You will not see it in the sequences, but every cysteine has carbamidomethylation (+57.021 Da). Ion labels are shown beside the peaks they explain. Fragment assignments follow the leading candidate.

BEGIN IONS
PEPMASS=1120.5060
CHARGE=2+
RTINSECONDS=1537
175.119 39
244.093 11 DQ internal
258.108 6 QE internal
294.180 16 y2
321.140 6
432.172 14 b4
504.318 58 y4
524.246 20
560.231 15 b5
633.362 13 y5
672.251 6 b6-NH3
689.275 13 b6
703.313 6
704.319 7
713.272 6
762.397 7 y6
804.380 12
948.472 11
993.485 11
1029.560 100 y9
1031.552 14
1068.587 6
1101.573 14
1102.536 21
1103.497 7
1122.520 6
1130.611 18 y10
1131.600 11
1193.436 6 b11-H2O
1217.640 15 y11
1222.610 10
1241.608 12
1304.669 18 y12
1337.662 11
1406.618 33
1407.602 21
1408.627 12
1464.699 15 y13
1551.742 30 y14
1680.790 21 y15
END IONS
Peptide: STDQQESCSSTPGLEEPLFK
Probability: 0.99
Other candidates: none
Monoisotopic mass: 2238.9951 Da
Mass error: +1.1 ppm
Share of listed intensity explained: 57%
Observed mass: 2238.997 Da
Stretches of unproven order: S1-Q4, P12-L14, P17-L18, F19-K20

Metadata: This sample is of Homo sapiens origin. The sample: run type: fraction series; strain: Hep3B; material: cells; health: hepatocellular carcinoma; method: Q Exactive, data-dependent LC-MS/MS; fraction: fraction 22. Precursor fragmentation: HCD.